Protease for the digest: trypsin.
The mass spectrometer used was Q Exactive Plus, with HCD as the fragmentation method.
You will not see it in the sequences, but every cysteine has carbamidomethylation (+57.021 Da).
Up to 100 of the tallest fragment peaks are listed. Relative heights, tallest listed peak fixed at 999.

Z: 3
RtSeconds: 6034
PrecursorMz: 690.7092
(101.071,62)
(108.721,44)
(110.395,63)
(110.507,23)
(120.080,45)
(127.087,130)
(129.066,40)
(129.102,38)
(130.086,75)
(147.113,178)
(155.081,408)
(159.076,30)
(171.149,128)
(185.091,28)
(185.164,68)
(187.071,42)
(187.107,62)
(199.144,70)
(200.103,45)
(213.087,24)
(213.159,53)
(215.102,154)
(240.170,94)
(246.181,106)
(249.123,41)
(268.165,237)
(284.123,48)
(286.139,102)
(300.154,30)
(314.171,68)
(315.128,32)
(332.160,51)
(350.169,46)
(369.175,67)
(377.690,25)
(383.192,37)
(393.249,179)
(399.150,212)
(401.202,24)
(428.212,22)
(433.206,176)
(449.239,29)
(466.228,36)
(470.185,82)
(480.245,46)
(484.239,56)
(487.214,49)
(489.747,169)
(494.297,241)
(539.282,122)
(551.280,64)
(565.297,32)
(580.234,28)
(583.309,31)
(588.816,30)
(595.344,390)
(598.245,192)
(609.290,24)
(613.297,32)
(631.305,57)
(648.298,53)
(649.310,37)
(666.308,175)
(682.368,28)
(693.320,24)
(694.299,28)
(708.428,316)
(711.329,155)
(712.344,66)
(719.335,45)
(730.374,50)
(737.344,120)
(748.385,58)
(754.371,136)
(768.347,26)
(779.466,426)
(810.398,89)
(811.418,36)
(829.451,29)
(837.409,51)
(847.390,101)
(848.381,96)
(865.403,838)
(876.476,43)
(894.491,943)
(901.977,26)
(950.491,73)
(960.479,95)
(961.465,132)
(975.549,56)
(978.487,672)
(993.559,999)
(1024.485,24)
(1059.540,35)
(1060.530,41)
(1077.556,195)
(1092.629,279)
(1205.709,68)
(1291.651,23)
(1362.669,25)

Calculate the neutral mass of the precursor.
2069.106 Da, the result of (m/z minus 1.00728) times 3.

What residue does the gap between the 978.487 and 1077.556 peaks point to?
Delta = 99.069; match: valine (V) (residue mass 99.068).

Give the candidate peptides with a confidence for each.
GPLPDADAQLVVDALTTFVK
Match confidence: 98%

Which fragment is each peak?
101.071 imm(Q), 120.080 imm(F), 127.087 a(2), 129.102 y(1)-H2O, 130.086 y(1)-NH3, 147.113 y(1), 155.081 b(2), 159.076 DA-CO internal, 171.149 VV-CO internal, 185.091 PD-CO internal, 185.164 LV-CO internal, 187.071 DA internal, 187.107 VD-CO internal, 199.144 VV internal, 200.103 AQ internal, 213.087 PD internal, 213.159 LV internal, 215.102 VD internal, 240.170 a(3), 246.181 y(2), 249.123 TF internal, 268.165 b(3), 284.123 PDA internal, 286.139 VDA internal, 300.154 DAL internal, 314.171 VVD internal, 315.128 DAQ internal, 332.160 TTF-H2O internal, 350.169 TTF internal, 393.249 y(3), 399.150 PDAD internal, 401.202 DALT internal, 428.212 DAQL internal, 449.239 TTFV internal, 470.185 PDADA internal, 480.245 b(5), 494.297 y(4), 551.280 b(6), 595.344 y(5), 598.245 PDADAQ internal, 609.290 PLPDAD internal, 648.298 b(7)-H2O, 666.308 b(7), 708.428 y(6), 719.335 b(8)-H2O, 737.344 b(8), 779.466 y(7), 837.409 a(9), 847.390 b(9)-H2O, 848.381 b(9)-NH3, 865.403 b(9), 876.476 y(8)-H2O, 894.491 y(8), 901.977 y(17)²⁺, 950.491 a(10), 960.479 b(10)-H2O, 961.465 b(10)-NH3, 975.549 y(9)-H2O, 978.487 b(10), 993.559 y(9), 1059.540 b(11)-H2O, 1060.530 b(11)-NH3, 1077.556 b(11), 1092.629 y(10), 1205.709 y(11), 1291.651 b(13)